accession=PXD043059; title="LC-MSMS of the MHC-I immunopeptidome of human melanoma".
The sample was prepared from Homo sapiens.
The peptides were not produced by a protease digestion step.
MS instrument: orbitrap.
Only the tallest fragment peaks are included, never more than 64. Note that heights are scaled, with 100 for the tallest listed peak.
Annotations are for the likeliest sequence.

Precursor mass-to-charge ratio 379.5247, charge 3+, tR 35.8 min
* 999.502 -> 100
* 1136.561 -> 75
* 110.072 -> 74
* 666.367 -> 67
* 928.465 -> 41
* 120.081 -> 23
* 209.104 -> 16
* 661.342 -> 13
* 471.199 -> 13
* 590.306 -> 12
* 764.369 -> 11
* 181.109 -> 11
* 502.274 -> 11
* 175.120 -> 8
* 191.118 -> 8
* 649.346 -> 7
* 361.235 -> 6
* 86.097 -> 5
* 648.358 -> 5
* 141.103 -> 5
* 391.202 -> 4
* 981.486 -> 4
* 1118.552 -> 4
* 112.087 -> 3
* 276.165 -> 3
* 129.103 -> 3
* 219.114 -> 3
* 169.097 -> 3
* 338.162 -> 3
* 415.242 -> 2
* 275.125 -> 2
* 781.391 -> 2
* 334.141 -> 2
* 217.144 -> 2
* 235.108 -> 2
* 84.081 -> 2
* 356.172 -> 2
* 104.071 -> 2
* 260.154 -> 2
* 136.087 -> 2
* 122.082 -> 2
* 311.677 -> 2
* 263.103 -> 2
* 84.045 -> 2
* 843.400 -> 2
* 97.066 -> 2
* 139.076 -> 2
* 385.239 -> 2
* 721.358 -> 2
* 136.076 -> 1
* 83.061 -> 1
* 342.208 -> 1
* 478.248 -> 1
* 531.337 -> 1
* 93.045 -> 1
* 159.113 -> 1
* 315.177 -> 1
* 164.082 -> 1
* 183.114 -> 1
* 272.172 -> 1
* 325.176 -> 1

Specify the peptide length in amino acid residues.
The peptide has 9 residues.

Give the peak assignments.
y1 +R at 175.120; y2 +T at 276.165; y4++ +SR at 260.154; y5 +F at 666.367; y6 +D at 781.391; y6++ at 391.202; y7 +F at 928.465; y8 +A at 999.502; b2 +HA at 209.104; b3 +F at 356.172; b4 +D at 471.199; y3-NH3 at 415.242; y4-NH3 at 502.274; y5-H2O at 648.358; y5-NH3 at 649.346; y5-NH3++ at 325.176; y6-NH3 at 764.369; y8-H2O at 981.486; b3-H2O at 338.162; a2 at 181.109; precursor at 1136.561; int(AF-CO) at 191.118; int(AF) at 219.114; int(FS) at 235.108; int(FD) at 263.103; int(AFD) at 334.141; imm. H at 110.072; imm. R-NH3 at 112.087; imm. F at 120.081

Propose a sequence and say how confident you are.
HAFDFSRTR
Confidence: 99%
Other candidates: -